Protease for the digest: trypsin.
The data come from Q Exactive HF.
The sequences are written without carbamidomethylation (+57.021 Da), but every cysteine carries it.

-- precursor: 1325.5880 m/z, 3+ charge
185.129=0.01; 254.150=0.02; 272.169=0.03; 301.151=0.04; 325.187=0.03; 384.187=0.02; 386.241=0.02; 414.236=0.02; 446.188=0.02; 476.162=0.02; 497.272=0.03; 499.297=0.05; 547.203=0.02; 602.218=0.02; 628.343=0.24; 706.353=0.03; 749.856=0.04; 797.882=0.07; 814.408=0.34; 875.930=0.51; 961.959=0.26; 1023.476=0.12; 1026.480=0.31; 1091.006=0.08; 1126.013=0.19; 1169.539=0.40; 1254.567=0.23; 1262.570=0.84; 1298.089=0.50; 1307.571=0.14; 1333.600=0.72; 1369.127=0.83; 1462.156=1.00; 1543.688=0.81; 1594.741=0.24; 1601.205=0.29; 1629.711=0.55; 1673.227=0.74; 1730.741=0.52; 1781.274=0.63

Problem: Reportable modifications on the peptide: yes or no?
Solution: No reportable modification.

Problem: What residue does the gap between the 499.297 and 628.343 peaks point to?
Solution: A gap of 129.046 fits glutamate (E), residue mass 129.043.

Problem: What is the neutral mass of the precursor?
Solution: Evaluating 3 × (m/z − 1.00728) gives 3973.742 Da.

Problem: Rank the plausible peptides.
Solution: IASAATDSGDYGEAAAGESAQEGDRPPPYNPDADEAGVPR (confidence 0.99)

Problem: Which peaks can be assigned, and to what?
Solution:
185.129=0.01 b2; 254.150=0.02 b3-18; 272.169=0.03 y2; 301.151=0.04 internal ASAA; 325.187=0.03 b4-18; 384.187=0.02 none; 386.241=0.02 a5; 414.236=0.02 b5; 446.188=0.02 none; 476.162=0.02 none; 497.272=0.03 b6-18; 499.297=0.05 y5; 547.203=0.02 none; 602.218=0.02 none; 628.343=0.24 y6; 706.353=0.03 none; 749.856=0.04 none; 797.882=0.07 y15^2+; 814.408=0.34 y8; 875.930=0.51 y16^2+; 961.959=0.26 y18^2+; 1023.476=0.12 none; 1026.480=0.31 y10; 1091.006=0.08 none; 1126.013=0.19 y21^2+; 1169.539=0.40 y22^2+; 1254.567=0.23 none; 1262.570=0.84 y24^2+; 1298.089=0.50 y25^2+; 1307.571=0.14 none; 1333.600=0.72 y26^2+; 1369.127=0.83 y27^2+; 1462.156=1.00 y29^2+; 1543.688=0.81 y30^2+; 1594.741=0.24 y15; 1601.205=0.29 y31^2+; 1629.711=0.55 y32^2+; 1673.227=0.74 y33^2+; 1730.741=0.52 y34^2+; 1781.274=0.63 y35^2+